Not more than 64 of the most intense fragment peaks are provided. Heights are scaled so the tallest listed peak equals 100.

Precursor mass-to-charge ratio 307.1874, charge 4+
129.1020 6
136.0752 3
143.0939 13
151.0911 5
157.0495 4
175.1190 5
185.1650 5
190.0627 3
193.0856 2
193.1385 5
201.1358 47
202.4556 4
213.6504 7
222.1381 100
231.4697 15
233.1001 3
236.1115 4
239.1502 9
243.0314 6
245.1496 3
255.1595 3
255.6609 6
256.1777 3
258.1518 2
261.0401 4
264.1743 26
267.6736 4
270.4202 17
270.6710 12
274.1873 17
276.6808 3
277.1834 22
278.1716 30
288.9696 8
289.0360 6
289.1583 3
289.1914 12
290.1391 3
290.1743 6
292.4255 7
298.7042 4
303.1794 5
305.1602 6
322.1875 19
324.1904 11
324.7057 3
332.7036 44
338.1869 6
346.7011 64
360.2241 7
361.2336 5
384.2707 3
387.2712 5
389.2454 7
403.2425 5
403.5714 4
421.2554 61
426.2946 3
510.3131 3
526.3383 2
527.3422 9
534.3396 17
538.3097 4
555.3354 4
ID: RLREHLVRF - very high
PTMs: none; Chemical formula: C55H92N20O12; Mass error: +0.1 ppm; Bond coverage: 5 of 8; Source protein: SAFB-like transcription modulator (SLTM, Q9NWH9); Position in protein: 614-622; Taxon: Homo sapiens; Observed mass: 1224.720 Da; Residues the ladder does not order: R1-R3, R8-F9
Annotated peaks:
mz,ion
322.1875,y2+
421.2554,y3+
534.3396,y4+
267.6736,y4++
426.2946,b3+
213.6504,b3++
555.3354,b4+
278.1716,b4++
346.7011,b5++
231.4697,b5+++
403.2425,b6++
305.1602,y2-NH3+
538.3097,b4-NH3+
338.1869,b5-NH3++
527.3422,a4+

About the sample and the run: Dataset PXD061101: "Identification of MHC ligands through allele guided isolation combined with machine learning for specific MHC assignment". Source species: Homo sapiens. Conditions of this sample: strain: LP-1; material: cell line MHC class I immunopeptides; extract: 35% acetonitrile C18 elution. The samples were not digested with a protease. Mass spectrometer: Q Exactive. Fragmentation method: HCD.